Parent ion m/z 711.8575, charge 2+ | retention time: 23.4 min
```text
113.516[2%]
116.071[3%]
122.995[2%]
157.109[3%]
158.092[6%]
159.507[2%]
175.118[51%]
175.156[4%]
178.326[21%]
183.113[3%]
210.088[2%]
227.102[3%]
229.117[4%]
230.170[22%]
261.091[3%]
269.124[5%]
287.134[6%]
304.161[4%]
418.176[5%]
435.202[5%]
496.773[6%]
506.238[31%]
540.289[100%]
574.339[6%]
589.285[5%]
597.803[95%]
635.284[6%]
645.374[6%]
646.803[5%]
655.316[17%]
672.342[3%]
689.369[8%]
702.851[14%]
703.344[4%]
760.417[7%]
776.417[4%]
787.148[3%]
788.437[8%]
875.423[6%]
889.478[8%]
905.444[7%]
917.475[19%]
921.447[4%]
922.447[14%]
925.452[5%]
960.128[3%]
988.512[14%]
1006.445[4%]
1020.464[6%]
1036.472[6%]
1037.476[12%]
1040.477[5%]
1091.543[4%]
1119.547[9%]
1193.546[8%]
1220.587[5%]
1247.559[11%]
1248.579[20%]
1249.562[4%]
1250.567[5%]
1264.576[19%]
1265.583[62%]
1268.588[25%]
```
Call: IDDSK(+229.16)EAMER (prob. 0.99)
Molecular formula: C55[13C]4H100N15[15N]O22S | Monoisotopic mass: 1421.7023 Da | Matched intensity: 61% | Bonds covered: 9 of 9 | Taxon: Homo sapiens | Observed mass: 1421.700 Da | Stretches of unproven order: none
Fragment ions:
y1 175.118
y2 304.161
y3 435.202
y4 506.238
y5 635.284
y6++ 496.773
y7++ 540.289
y8++ 597.803
y9++ 655.316
b2 229.117
b5 788.437
b6 917.475
b7 988.512
b8 1119.547
y1-H2O 157.109
y1-NH3 158.092
y2-NH3 287.134
y3-NH3 418.176
y8-NH3++ 589.285
y9-NH3++ 646.803
a6 889.478
parent-H2O++ 702.851
parent-NH3++ 703.344
ME internal 261.091
SK(+229.16)E internal 574.339
SK(+229.16)EA internal 645.374
DSK(+229.16)E internal 689.369
intact tag 230.170

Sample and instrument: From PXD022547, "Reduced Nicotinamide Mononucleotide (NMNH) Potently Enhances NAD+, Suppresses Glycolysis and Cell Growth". organism=Homo sapiens. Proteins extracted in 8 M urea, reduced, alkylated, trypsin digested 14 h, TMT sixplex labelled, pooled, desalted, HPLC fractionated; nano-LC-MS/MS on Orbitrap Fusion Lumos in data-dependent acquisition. Conditions of this sample: material: cultured cells. The digest was prepared with trypsin. The peptide ions were fragmented by HCD; the mass spectrometer was Orbitrap Fusion Lumos.